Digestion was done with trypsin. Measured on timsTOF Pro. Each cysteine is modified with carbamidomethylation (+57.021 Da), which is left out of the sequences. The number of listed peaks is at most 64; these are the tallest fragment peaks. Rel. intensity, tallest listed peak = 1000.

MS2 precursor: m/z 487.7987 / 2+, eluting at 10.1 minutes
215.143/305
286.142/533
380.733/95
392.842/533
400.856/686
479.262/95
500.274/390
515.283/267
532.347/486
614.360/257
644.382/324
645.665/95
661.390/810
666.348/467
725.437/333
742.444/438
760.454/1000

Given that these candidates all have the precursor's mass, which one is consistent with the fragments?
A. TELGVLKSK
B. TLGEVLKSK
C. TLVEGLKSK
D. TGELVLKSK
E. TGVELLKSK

Option C: TLVEGLKSK. Series b and y, matched ions: 1 for A, 4 for B, 6 for C, 1 for D and 1 for E.

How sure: 0.99
Annotated peaks: b2 = 215.143; internal-VEG = 286.142; y7^2+ = 380.733; b5 = 500.274; y5 = 532.347; y6 = 661.390; y7-H2O = 742.444; y7 = 760.454